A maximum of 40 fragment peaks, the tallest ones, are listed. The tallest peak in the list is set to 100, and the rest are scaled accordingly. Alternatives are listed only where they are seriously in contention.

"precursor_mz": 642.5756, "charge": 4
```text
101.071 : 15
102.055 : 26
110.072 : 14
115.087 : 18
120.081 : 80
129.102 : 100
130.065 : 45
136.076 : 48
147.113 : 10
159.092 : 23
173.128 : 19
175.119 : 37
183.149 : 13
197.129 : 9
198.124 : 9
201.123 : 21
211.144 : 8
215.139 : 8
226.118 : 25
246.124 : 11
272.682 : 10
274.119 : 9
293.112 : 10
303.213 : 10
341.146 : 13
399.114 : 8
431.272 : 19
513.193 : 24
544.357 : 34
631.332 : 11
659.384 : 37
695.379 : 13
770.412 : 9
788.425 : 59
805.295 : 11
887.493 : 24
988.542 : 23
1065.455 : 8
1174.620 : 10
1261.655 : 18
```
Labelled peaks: 101.071 = imm. Q | 102.055 = imm. E | 120.081 = imm. F | 136.076 = imm. Y | 159.092 = imm. W | 173.128 = int. TV-CO | 175.119 = y1 | 183.149 = a2 | 198.124 = int. PQ-CO | 201.123 = int. TV | 211.144 = b2 | 226.118 = int. PQ | 246.124 = int. SW-CO | 272.682 = y4^2+ | 274.119 = int. SW | 293.112 = int. YE | 303.213 = y2 | 341.146 = int. PQD | 431.272 = y3 | 513.193 = int. PQDGD | 544.357 = y4 | 631.332 = y10^2+ | 659.384 = y5 | 695.379 = y11^2+ | 770.412 = y6-H2O | 788.425 = y6 | 887.493 = y7 | 988.542 = y8 | 1065.455 = b9 | 1174.620 = y9 | 1261.655 = y10
Shortlist:
#1 IPQDGDYEFLKSWTVEDLQKR: 0.99
Chemical formula: C116H175N29O37
Calculated mass: 2566.2704 Da
Matched intensity: 75%
Bonds covered: 13 of 20
From protein: Serine/threonine-protein kinase 4 (STK4, Q13043)
Residues: 427-447
Order not fixed by the main ion series: I1-P2, Q3-F9

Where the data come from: Derived from Homo sapiens. Sample conditions: material: peripheral blood mononuclear cells; treatment: inflammatory stimulation; extract: cytoplasmic protein fraction; method: Q Exactive, shotgun LC-MS/MS. Protein digestion was performed with trypsin. These are HCD spectra.